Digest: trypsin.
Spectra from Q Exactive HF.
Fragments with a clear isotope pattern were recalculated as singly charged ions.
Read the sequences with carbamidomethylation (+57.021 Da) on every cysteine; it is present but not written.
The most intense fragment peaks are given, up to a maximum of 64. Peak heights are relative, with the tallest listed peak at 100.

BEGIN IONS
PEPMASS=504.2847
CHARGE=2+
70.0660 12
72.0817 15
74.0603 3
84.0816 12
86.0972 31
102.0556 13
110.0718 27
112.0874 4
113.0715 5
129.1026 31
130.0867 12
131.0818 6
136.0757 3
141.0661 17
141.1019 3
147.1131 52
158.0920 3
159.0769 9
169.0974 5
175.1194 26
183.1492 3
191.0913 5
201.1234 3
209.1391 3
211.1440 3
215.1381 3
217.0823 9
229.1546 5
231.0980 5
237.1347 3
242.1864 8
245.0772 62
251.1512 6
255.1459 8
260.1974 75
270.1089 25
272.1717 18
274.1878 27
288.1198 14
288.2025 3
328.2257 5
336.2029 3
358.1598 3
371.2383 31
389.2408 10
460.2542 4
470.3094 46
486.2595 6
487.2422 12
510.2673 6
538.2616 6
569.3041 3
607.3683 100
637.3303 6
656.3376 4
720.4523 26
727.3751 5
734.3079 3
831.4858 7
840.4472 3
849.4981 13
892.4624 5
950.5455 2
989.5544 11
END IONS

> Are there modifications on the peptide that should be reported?
No, there is none to report.

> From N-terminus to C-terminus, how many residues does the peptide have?
It has 9 residues.

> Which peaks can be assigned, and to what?
70.0660: immonium P, 72.0817: immonium V, 74.0603: immonium T, 86.0972: immonium L/I, 102.0556: immonium E, 110.0718: immonium H, 112.0874: immonium R-17, 131.0818: a2, 141.0661: b2-18, 158.0920: y1-17, 159.0769: b2, 175.1194: y1, 209.1391: internal HV-28, 231.0980: internal TE, 237.1347: internal HV, 251.1512: internal LH, 255.1459: y2-17, 270.1089: b3-18, 272.1717: y2, 288.1198: b3, 336.2029: internal HVV, 371.2383: y3, 470.3094: y4, 510.2673: a5, 538.2616: b5, 607.3683: y5, 637.3303: b6, 720.4523: y6, 831.4858: y7-18, 849.4981: y7, 950.5455: y8

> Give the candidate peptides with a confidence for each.
GTELHVVPR (99%)

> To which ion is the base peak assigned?
At m/z 607.3683 the ion is y5, which denotes the last 5 residues (HVVPR), charge 1+.

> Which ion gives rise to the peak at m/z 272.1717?
m/z 272.1717 is y2: the last 2 residues (PR), charge 1+.